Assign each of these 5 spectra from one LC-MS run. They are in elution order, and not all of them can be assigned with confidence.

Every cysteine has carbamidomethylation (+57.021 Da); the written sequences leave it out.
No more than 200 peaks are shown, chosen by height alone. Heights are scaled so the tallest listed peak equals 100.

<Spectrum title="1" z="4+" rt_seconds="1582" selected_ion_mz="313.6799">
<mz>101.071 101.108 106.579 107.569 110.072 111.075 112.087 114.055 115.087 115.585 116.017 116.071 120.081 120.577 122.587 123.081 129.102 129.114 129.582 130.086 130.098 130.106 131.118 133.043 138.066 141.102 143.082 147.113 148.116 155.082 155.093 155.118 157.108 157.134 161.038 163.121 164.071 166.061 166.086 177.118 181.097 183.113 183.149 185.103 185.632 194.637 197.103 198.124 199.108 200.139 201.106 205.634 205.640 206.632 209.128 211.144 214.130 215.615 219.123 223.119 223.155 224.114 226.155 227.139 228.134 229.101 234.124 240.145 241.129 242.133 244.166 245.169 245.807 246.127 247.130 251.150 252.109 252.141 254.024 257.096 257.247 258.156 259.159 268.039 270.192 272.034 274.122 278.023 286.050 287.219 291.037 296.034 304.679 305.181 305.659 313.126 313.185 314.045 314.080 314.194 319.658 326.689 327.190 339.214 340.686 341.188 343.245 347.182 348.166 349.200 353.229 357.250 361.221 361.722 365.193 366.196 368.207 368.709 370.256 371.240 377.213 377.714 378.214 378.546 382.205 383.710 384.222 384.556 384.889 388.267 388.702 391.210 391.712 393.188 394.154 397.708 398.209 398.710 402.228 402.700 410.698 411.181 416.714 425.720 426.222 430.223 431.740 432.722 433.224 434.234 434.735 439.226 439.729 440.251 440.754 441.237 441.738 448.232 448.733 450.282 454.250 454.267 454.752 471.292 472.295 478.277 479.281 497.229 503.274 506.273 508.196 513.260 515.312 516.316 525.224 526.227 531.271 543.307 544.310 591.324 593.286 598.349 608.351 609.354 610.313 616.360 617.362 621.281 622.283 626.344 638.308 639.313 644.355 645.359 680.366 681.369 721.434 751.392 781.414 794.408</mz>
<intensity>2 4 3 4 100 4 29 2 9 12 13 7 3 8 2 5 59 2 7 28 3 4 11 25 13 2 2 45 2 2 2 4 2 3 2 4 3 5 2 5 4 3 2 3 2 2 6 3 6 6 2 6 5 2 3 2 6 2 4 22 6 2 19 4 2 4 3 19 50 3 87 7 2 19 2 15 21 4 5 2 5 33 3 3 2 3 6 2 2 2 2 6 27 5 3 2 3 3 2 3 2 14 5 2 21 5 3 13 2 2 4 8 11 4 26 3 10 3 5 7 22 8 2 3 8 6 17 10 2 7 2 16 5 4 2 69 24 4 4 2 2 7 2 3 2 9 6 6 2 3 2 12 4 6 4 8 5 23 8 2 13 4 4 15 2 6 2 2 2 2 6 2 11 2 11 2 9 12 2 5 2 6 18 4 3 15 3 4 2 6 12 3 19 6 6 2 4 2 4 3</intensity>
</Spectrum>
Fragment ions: 147.113: y1 | 244.166: y2 | 122.587: y2++ | 357.250: y3 | 471.292: y4 | 608.351: y5 | 304.679: y5++ | 721.434: y6 | 361.221: y6++ | 441.237: y7++ | 384.222: y9+++ | 258.156: b2 | 129.582: b2++ | 371.240: b3 | 531.271: b4 | 644.355: b5 | 781.414: b6 | 391.210: b6++ | 448.232: b7++ | 129.102: y1-H2O | 130.086: y1-NH3 | 226.155: y2-H2O | 227.139: y2-NH3 | 454.267: y4-NH3 | 591.324: y5-NH3 | 432.722: y7-NH3++ | 240.145: b2-H2O | 241.129: b2-NH3 | 120.577: b2-H2O++ | 353.229: b3-H2O | 177.118: b3-H2O++ | 513.260: b4-H2O | 626.344: b5-H2O | 382.205: b6-H2O++ | 439.226: b7-H2O++ | 343.245: a3 | 503.274: a4 | 616.360: a5 | 183.149: int LP-CO | 200.139: int NL-CO | 211.144: int LP | 223.155: int LH-CO | 224.114: int HN-CO | 228.134: int NL | 246.127: int LC-CO | 251.150: int LH | 252.109: int HN | 270.192: int RL | 274.122: int LC | 365.193: int LHN | 411.181: int CLH | 430.223: int RLC | 478.277: int LHNL | 525.224: int CLHN | 543.307: int RLCL | 101.108: immonium K | 110.072: immonium H | 112.087: immonium R-NH3 | 129.114: immonium R | 133.043: immonium C(cam) | 111.075: immonium H M+1 | 148.116: y1 M+1 | 242.133: b2-NH3 M+1 | 245.169: y2 M+1 | 247.130: int LC-CO M+1 | 259.159: b2 M+1 | 305.181: y5++ M+1 | 361.722: y6++ M+1 | 366.196: int LHN M+1 | 384.556: y9+++ M+1 | 384.889: y9+++ M+2 | 391.712: b6++ M+1 | 433.224: y7-NH3++ M+1 | 439.729: b7-H2O++ M+1 | 441.738: y7++ M+1 | 448.733: b7++ M+1 | 472.295: y4 M+1 | 479.281: int LHNL M+1 | 526.227: int CLHN M+1 | 544.310: int RLCL M+1 | 609.354: y5 M+1 | 617.362: a5 M+1 | 645.359: b5 M+1
Best match: TRLCLHNLPK, almost certain, 99%
Measured neutral mass: 1250.690 Da | Order taken from the database: none

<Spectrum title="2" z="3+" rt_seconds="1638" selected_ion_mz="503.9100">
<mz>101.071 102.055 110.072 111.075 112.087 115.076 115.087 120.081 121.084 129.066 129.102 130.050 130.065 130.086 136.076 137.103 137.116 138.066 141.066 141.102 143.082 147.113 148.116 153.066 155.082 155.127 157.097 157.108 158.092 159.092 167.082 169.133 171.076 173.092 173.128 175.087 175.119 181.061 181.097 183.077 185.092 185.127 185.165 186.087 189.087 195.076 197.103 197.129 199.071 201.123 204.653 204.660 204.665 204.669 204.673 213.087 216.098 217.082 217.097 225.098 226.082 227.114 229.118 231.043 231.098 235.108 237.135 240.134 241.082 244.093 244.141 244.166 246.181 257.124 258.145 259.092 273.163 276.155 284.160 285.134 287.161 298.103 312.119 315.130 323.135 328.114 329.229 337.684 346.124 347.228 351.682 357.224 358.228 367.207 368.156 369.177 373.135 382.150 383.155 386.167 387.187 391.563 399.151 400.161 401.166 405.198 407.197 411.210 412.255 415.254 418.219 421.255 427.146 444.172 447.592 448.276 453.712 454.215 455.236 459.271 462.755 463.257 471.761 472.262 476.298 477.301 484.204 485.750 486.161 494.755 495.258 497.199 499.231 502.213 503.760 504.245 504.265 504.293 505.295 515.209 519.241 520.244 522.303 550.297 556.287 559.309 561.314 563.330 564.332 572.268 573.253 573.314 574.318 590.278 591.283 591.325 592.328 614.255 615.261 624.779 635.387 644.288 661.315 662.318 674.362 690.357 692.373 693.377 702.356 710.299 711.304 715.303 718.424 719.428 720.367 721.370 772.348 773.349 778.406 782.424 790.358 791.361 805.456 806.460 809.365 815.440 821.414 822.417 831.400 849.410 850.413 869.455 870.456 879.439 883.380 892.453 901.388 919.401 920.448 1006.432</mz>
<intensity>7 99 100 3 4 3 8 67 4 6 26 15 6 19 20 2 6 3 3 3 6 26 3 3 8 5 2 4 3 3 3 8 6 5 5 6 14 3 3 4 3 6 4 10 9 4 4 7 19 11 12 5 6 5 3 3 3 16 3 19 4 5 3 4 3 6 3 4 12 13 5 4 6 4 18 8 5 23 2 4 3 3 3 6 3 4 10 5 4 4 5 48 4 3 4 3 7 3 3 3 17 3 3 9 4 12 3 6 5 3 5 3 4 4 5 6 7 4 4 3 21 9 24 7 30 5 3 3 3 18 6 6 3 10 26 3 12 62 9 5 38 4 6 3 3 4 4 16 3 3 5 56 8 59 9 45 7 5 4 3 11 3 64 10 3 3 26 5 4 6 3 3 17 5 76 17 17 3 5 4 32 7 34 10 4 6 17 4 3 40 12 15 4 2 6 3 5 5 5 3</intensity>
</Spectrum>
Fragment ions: 147.113: y1 | 276.155: y2 | 405.198: y3 | 519.241: y4 | 590.278: y5 | 661.315: y6 | 790.358: y7 | 919.401: y8 | 1006.432: y9 | 244.141: b2 | 357.224: b3 | 591.325: b5 | 720.367: b6 | 849.410: b7 | 920.448: b8 | 129.102: y1-H2O | 130.086: y1-NH3 | 258.145: y2-H2O | 387.187: y3-H2O | 502.213: y4-NH3 | 572.268: y5-H2O | 573.253: y5-NH3 | 644.288: y6-NH3 | 772.348: y7-H2O | 901.388: y8-H2O | 227.114: b2-NH3 | 573.314: b5-H2O | 287.161: b5-H2O++ | 702.356: b6-H2O | 351.682: b6-H2O++ | 831.400: b7-H2O | 329.229: a3 | 563.330: a5 | 692.373: a6 | 821.414: a7 | 892.453: a8 | 115.087: int AA-CO | 143.082: int AA | 158.092: int AN-CO | 173.128: int SL-CO | 186.087: int AN | 189.087: int SE-CO | 199.071: int SE-H2O | 201.123: int SL | 216.098: int NE-CO | 217.082: int SE | 217.097: int FS-H2O | 226.082: int NE-H2O | 231.098: int EE-CO | 235.108: int FS | 241.082: int EE-H2O | 244.093: int NE | 257.124: int AAN | 259.092: int EE | 315.130: int ANE | 328.114: int SEE-H2O | 346.124: int SEE | 373.135: int NEE | 386.167: int EAAN | 401.166: int EEAA | 444.172: int ANEE | 102.055: immonium E | 112.087: immonium R-NH3 | 120.081: immonium F | 121.084: immonium F M+1 | 148.116: y1 M+1 | 358.228: b3 M+1 | 520.244: y4 M+1 | 564.332: a5 M+1 | 574.318: b5-H2O M+1 | 591.283: y5 M+1 | 592.328: b5 M+1 | 662.318: y6 M+1 | 693.377: a6 M+1 | 721.370: b6 M+1 | 773.349: y7-H2O M+1 | 791.361: y7 M+1 | 822.417: a7 M+1 | 850.413: b7 M+1
Best match: RSLFSEEAANEEK, almost certain, 99%
Measured neutral mass: 1508.708 Da | Order taken from the database: R1-S2
Likely also present: HSM(ox)LTVFR, 2+, precursor 503.76. Ions: 175.119: y1 | 225.098: b2 | 421.255: y3 | 522.303: y4 | 635.387: y5 | 782.424: y6 | 869.455: y7

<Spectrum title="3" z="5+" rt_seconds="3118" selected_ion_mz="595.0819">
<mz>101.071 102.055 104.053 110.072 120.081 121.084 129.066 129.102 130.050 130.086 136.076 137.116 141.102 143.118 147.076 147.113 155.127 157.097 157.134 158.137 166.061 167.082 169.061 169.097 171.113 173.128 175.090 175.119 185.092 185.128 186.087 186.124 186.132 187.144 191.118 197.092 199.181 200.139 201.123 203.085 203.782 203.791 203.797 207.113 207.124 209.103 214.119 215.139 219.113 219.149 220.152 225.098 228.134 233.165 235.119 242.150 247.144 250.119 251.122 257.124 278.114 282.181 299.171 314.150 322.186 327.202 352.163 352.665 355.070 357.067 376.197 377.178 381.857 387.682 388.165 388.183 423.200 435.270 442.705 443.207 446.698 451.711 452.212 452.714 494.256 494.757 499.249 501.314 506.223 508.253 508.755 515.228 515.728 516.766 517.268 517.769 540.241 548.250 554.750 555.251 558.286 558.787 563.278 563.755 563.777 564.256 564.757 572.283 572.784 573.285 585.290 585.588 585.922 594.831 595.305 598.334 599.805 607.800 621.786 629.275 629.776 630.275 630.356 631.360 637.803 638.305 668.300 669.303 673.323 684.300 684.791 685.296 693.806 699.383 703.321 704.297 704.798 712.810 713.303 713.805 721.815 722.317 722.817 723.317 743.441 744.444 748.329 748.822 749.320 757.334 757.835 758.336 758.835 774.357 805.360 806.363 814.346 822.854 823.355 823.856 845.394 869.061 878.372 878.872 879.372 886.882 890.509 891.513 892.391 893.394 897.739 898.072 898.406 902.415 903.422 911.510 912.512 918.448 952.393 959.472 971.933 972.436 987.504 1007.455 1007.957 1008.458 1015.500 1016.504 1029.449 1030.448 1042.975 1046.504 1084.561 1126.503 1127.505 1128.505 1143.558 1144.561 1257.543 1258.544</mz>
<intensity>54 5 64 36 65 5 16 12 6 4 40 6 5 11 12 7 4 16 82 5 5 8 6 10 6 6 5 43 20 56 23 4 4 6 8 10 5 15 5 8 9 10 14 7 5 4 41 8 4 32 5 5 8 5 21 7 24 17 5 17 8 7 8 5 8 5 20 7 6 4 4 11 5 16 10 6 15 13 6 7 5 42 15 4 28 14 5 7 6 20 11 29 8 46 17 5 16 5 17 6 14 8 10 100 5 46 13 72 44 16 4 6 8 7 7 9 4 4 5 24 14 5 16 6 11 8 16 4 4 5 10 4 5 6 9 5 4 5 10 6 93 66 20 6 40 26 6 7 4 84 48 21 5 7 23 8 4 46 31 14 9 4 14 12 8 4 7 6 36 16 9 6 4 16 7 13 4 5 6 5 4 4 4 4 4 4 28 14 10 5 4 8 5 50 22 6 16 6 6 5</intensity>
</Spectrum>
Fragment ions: 175.119: y1 | 377.178: y3 | 540.241: y4 | 668.300: y5 | 805.360: y6 | 892.391: y7 | 446.698: y7++ | 1029.449: y8 | 515.228: y8++ | 1126.503: y9 | 563.755: y9++ | 1257.543: y10 | 629.275: y10++ | 721.815: y12++ | 757.334: y13++ | 822.854: y14++ | 886.882: y15++ | 971.933: y17++ | 1007.455: y18++ | 1042.975: y19++ | 185.128: b2 | 282.181: b3 | 506.223: y8-H2O++ | 554.750: y9-H2O++ | 684.300: y11-H2O++ | 684.791: y11-NH3++ | 712.810: y12-H2O++ | 713.303: y12-NH3++ | 748.329: y13-H2O++ | 748.822: y13-NH3++ | 814.346: y14-NH3++ | 878.372: y15-NH3++ | 157.134: a2 | 129.066: int AG | 141.102: int AP-CO | 143.118: int GL-CO | 157.097: int PS-CO | 167.082: int PS-H2O | 169.097: int AP | 171.113: int GL | 175.090: int MA-CO | 185.092: int PS | 186.087: int GQ | 203.085: int MA | 207.124: int PH-CO | 209.103: int HA | 225.098: int HS | 235.119: int PH | 242.150: int LQ | 257.124: int AGQ | 299.171: int GLQ | 388.165: int QMAG | 443.207: int SFHA | 703.321: int PSFSFH | 101.071: immonium Q | 104.053: immonium M | 110.072: immonium H | 120.081: immonium F | 136.076: immonium Y | 121.084: immonium F M+1 | 158.137: a2 M+1 | 186.132: b2 M+1 | 515.728: y8++ M+1 | 555.251: y9-H2O++ M+1 | 564.256: y9++ M+1 | 564.757: y9++ M+2 | 629.776: y10++ M+1 | 630.275: y10++ M+2 | 669.303: y5 M+1 | 685.296: y11-NH3++ M+1 | 713.805: y12-NH3++ M+1 | 722.317: y12++ M+1 | 722.817: y12++ M+2 | 723.317: y12++ M+3 | 749.320: y13-NH3++ M+1 | 757.835: y13++ M+1 | 758.336: y13++ M+2 | 758.835: y13++ M+3 | 806.363: y6 M+1 | 823.355: y14++ M+1 | 823.856: y14++ M+2 | 878.872: y15-NH3++ M+1 | 879.372: y15-NH3++ M+2 | 893.394: y7 M+1 | 972.436: y17++ M+1 | 1007.957: y18++ M+1 | 1008.458: y18++ M+2 | 1030.448: y8 M+1 | 1127.505: y9 M+1 | 1128.505: y9 M+2 | 1258.544: y10 M+1
Best match: LAPSFSFHAAGLQMAGQMPHSHQYSDR, highly likely, 95%
Measured neutral mass: 2970.373 Da | Order taken from the database: L1-A2, S4-H8, G11-L12, G16-Q17, S25-D26

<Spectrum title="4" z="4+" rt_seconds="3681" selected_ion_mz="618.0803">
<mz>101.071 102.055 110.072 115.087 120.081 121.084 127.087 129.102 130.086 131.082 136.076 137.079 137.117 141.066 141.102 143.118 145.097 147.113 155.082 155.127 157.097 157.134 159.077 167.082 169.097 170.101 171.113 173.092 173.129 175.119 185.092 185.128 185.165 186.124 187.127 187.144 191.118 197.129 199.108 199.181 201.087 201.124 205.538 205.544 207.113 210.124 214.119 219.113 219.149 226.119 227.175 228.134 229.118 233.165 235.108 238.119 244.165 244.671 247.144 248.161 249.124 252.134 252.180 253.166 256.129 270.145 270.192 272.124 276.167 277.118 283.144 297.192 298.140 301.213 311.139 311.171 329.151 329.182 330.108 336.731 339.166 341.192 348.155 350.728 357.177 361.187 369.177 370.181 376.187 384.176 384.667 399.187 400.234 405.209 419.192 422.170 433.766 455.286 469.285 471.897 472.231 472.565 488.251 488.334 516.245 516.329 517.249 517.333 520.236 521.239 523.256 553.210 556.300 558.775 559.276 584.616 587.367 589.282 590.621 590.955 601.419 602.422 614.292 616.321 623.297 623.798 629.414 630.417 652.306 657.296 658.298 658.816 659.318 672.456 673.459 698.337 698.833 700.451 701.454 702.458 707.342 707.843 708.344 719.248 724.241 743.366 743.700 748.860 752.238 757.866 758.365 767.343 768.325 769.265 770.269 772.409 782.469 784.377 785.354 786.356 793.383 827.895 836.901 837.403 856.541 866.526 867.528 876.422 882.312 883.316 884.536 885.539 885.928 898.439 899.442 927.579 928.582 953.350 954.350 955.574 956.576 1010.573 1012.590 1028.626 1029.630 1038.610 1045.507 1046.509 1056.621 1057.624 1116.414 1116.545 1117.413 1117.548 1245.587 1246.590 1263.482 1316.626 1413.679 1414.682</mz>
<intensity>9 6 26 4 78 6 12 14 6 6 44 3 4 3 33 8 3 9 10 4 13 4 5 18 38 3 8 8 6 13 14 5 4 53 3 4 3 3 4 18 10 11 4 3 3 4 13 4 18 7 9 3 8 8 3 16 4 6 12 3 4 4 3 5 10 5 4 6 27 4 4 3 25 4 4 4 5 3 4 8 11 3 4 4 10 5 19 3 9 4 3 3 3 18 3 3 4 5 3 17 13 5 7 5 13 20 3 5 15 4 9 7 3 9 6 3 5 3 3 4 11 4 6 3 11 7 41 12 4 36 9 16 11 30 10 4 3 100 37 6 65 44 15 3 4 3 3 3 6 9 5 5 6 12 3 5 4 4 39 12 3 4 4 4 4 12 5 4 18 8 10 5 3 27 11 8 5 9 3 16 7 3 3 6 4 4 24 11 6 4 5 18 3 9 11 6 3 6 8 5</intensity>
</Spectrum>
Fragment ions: 175.119: y1 | 276.167: y2 | 405.209: y3 | 520.236: y4 | 657.296: y5 | 329.151: y5++ | 785.354: y6 | 898.439: y7 | 1045.507: y8 | 523.256: y8++ | 1116.545: y9 | 558.775: y9++ | 1245.587: y10 | 623.297: y10++ | 1316.626: y11 | 658.816: y11++ | 1413.679: y12 | 707.342: y12++ | 471.897: y12+++ | 757.866: y13++ | 793.383: y14++ | 836.901: y15++ | 590.621: y16+++ | 270.192: b2 | 516.329: b4 | 629.414: b5 | 700.451: b6 | 350.728: b6++ | 884.536: b8 | 955.574: b9 | 1056.621: b10 | 767.343: y6-H2O | 768.325: y6-NH3 | 384.176: y6-H2O++ | 384.667: y6-NH3++ | 698.337: y12-H2O++ | 748.860: y13-H2O++ | 784.377: y14-H2O++ | 827.895: y15-H2O++ | 876.422: y16-H2O++ | 252.180: b2-H2O | 253.166: b2-NH3 | 127.087: b2-NH3++ | 400.234: b3-NH3 | 866.526: b8-H2O | 433.766: b8-H2O++ | 469.285: b9-H2O++ | 1038.610: b10-H2O | 488.334: a4 | 601.419: a5 | 672.456: a6 | 856.541: a8 | 927.579: a9 | 1028.626: a10 | 131.082: int SA-CO | 141.066: int SA-H2O | 141.102: int AP-CO | 145.097: int AT-CO | 155.082: int AT-H2O | 157.097: int PS-CO | 157.134: int LA-CO | 159.077: int SA | 167.082: int PS-H2O | 169.097: int AP | 171.113: int TP-CO | 173.092: int AT | 185.092: int PS | 185.128: int LA | 191.118: int AF-CO | 199.108: int TP | 201.087: int AE | 219.113: int AF | 219.149: int FV-CO | 238.119: int APS-H2O | 247.144: int FV | 252.134: int ATP-H2O | 256.129: int APS | 270.145: int ATP | 272.124: int AEA | 298.140: int PAE | 348.155: int EAF | 357.177: int PSAT | 369.177: int PAEA | 399.187: int TPAE | 419.192: int AEAF | 516.245: int PAEAF | 101.071: immonium Q | 102.055: immonium E | 110.072: immonium H | 120.081: immonium F | 121.084: immonium F M+1 | 170.101: int AP M+1 | 370.181: int PAEA M+1 | 472.231: y12+++ M+1 | 472.565: y12+++ M+2 | 517.249: int PAEAF M+1 | 517.333: b4 M+1 | 521.239: y4 M+1 | 559.276: y9++ M+1 | 590.955: y16+++ M+1 | 602.422: a5 M+1 | 623.798: y10++ M+1 | 630.417: b5 M+1 | 658.298: y5 M+1 | 659.318: y11++ M+1 | 673.459: a6 M+1 | 698.833: y12-H2O++ M+1 | 701.454: b6 M+1 | 702.458: b6 M+2 | 707.843: y12++ M+1 | 708.344: y12++ M+2 | 758.365: y13++ M+1 | 786.356: y6 M+1 | 837.403: y15++ M+1 | 867.528: b8-H2O M+1 | 885.539: b8 M+1 | 899.442: y7 M+1 | 928.582: a9 M+1 | 956.576: b9 M+1 | 1029.630: a10 M+1 | 1046.509: y8 M+1 | 1057.624: b10 M+1 | 1117.548: y9 M+1 | 1246.590: y10 M+1 | 1414.682: y12 M+1
Best match: LRFVLAPSATPAEAFIQHDETR, almost certain, 99%
Measured neutral mass: 2468.292 Da | Order taken from the database: L1-R2, F3-V4

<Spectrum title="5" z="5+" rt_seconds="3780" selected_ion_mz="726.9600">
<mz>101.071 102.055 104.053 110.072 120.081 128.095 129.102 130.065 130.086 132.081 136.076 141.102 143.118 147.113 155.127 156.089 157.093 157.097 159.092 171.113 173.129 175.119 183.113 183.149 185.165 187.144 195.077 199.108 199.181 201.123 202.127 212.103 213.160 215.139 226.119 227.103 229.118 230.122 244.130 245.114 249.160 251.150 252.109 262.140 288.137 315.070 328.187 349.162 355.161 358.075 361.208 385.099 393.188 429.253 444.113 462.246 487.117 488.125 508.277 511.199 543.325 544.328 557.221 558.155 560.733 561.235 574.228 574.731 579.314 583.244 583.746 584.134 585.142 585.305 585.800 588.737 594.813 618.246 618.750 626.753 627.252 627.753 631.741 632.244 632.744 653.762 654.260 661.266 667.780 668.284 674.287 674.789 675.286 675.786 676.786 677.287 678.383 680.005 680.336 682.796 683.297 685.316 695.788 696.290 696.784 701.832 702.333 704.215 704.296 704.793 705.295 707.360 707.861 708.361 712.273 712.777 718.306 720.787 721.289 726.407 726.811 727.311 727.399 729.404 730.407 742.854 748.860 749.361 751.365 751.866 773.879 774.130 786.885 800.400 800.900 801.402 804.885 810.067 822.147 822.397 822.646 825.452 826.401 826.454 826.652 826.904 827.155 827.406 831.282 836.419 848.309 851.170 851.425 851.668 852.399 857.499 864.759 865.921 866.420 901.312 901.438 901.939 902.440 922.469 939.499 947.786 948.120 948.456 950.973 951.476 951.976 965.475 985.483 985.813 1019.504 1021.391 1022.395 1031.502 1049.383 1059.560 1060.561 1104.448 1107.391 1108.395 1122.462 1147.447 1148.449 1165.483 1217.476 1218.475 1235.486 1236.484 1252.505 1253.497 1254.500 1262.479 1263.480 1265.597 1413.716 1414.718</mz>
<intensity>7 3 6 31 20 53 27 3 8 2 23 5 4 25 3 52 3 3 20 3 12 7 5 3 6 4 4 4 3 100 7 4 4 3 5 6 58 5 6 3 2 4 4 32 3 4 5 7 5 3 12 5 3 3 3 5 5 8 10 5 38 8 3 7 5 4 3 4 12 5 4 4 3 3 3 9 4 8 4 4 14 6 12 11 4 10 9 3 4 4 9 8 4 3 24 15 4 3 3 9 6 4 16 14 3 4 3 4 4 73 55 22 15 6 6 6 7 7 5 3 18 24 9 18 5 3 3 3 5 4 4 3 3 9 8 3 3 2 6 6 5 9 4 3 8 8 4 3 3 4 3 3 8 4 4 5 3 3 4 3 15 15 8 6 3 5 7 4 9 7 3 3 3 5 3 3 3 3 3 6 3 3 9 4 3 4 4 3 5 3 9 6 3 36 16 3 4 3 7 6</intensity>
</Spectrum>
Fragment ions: 175.119: y1 | 543.325: y5 | 729.404: y6 | 857.499: y7 | 429.253: y7++ | 1059.560: y9 | 1413.716: y12 | 707.360: y12++ | 800.400: y13++ | 865.921: y14++ | 901.438: y15++ | 950.973: y16++ | 1019.504: y17++ | 680.005: y17+++ | 810.067: y20+++ | 947.786: y23+++ | 985.483: y24+++ | 229.118: b2 | 328.187: b3 | 585.305: y10-H2O++ | 201.123: a2 | 349.162: int PNH | 355.161: int PEQ | 462.246: int PNHL | 557.221: int PEQSD | 685.316: int PEQSDK | 101.071: immonium Q | 102.055: immonium E | 104.053: immonium M | 110.072: immonium H | 136.076: immonium Y | 159.092: immonium W | 202.127: a2 M+1 | 230.122: b2 M+1 | 544.328: y5 M+1 | 680.336: y17+++ M+1 | 707.861: y12++ M+1 | 708.361: y12++ M+2 | 730.407: y6 M+1 | 800.900: y13++ M+1 | 801.402: y13++ M+2 | 866.420: y14++ M+1 | 901.939: y15++ M+1 | 902.440: y15++ M+2 | 948.120: y23+++ M+1 | 948.456: y23+++ M+2 | 951.476: y16++ M+1 | 951.976: y16++ M+2 | 985.813: y24+++ M+1 | 1060.561: y9 M+1 | 1414.718: y12 M+1
Best match: DLVPNHLSYYLYNHVAMWPEQSDKWPTAVR at M+1, more likely than not, 80%; or DLVPN(deam)HLSYYLYNHVAMWPEQSDKWPTAVR, less likely, 5%; or DLVPNHLSYYLYN(deam)HVAMWPEQSDKWPTAVR, less likely, 5%
Measured neutral mass: 3629.764 Da (M+1 peak)

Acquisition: Sample origin: Homo sapiens. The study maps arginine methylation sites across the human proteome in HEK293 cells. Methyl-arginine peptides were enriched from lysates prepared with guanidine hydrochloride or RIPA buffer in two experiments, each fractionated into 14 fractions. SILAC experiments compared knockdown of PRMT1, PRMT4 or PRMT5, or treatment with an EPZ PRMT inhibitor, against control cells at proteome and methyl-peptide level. Conditions of this sample: strain: HEK293; material: cells; method: SILAC labelling; fraction: 07. The protease used was trypsin. The peptide ions were fragmented by HCD.